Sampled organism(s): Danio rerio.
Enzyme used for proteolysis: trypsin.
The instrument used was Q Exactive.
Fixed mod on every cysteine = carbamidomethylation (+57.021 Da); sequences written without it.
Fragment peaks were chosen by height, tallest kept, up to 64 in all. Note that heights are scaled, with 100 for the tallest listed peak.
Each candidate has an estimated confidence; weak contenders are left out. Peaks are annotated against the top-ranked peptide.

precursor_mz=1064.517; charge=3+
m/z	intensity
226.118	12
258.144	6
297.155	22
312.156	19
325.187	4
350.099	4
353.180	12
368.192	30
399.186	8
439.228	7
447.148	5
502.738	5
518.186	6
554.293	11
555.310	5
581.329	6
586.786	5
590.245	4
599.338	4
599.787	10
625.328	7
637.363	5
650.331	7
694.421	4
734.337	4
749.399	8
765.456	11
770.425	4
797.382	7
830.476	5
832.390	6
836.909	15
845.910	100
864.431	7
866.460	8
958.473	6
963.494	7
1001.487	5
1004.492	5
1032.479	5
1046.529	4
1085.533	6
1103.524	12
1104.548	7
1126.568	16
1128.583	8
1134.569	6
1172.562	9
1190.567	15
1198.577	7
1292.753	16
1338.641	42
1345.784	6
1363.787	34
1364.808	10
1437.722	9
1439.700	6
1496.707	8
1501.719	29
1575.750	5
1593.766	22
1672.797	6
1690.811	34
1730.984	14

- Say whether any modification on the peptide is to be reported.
  Yes. On the peptide: oxidation on M1.

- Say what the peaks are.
  650.331 = y_6 | 749.399 = y_7 | 864.431 = y_8 | 963.494 = y_9 | 1126.568 = y_10 | 1338.641 = y_12 | 1439.700 = y_13 | 1496.707 = y_14 | 1593.766 = y_15 | 797.382 = y_15^2+ | 1690.811 = y_16 | 845.910 = y_16^2+ | 1001.487 = y_19^2+ | 350.099 = b_3 | 832.390 = b_8 | 502.738 = b_10^2+ | 1103.524 = b_11 | 1190.567 = b_12 | 1501.719 = b_15 | 1575.750 = y_15-18 | 1672.797 = y_16-18 | 836.909 = y_16-18^2+ | 1085.533 = b_11-18 | 1172.562 = b_12-18 | 586.786 = b_12-18^2+ | 1437.722 = b_15-64 | 258.144 = int. AVS | 312.156 = int. PVD | 353.180 = int. PPGT | 399.186 = int. SPVD | 555.310 = int. PVTAVS | 590.245 = int. PDYVD

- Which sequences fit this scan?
    M(ox)SDASKPVTAVSPVDPPGTPDYVDVTSESVK [99%]